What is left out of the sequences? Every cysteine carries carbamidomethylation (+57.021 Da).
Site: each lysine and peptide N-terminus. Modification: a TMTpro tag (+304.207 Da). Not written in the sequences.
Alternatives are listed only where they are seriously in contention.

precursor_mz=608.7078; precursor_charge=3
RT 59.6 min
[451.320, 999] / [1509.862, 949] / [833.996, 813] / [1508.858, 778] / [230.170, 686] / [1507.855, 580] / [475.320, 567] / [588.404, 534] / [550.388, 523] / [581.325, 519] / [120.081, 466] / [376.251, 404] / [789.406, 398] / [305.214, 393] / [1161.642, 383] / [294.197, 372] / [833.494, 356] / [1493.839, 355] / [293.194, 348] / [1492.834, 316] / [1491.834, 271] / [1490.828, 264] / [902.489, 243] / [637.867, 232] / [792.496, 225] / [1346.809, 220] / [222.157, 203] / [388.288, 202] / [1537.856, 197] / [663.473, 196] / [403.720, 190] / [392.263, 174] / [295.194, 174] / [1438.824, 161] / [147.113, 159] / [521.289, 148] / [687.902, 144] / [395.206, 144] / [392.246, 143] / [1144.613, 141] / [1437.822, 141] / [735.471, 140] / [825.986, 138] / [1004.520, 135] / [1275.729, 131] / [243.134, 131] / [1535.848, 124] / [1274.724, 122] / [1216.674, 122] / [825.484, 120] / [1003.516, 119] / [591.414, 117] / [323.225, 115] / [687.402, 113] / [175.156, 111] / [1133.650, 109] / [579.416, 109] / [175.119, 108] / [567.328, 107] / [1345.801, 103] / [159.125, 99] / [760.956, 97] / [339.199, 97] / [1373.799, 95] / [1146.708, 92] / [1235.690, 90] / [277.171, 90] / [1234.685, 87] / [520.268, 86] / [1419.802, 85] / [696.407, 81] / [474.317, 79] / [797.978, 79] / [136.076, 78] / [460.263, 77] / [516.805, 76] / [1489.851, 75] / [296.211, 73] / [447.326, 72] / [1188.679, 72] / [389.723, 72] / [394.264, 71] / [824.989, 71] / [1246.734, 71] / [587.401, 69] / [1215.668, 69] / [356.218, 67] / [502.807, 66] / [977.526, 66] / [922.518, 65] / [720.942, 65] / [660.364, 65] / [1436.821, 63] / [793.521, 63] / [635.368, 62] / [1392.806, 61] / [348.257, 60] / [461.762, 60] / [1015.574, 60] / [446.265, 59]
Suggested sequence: SERELLEIVK - very high
Mods: only the fixed ones | Elemental formula: C69[13C]14H144N16[15N]4O24 | Theoretical neutral mass: 1823.1013 Da | Mass error: +0.1 ppm | Intensity explained: 30% | Bonds covered: 9 of 9 | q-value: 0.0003 | Neutral mass: 1823.102 Da | Residues the ladder does not order: none
Explained peaks: y1 +K = 451.320 | y2 +V = 550.388 | y3 +I = 663.473 | b1 +S = 392.246 | b2 +E = 521.289 | b3++ +R = 339.199 | b4++ +E = 403.720 | b5++ +L = 460.263 | b6++ +L = 516.805 | b7 +E = 1161.642 | b7++ = 581.325 | b8 +I = 1274.724 | b8++ = 637.867 | b9 +V = 1373.799 | b9++ = 687.402 | b3-NH3 = 660.364 | b4-NH3 = 789.406 | b4-NH3++ = 395.206 | b5-NH3 = 902.489 | b6-NH3 = 1015.574 | b7-NH3 = 1144.613 | a7 = 1133.650 | a8 = 1246.734 | a9 = 1345.801 | int. ELL = 356.218 | cleaved tag = 305.214 | b9++ isotope = 687.902 | b8 isotope = 1275.729

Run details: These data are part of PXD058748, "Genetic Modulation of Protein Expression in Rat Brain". The sample derives from Rattus norvegicus. Conditions of this sample: material: whole brain. The peptides result from digestion with trypsin. The instrument was Orbitrap Fusion, and the fragmentation method was HCD.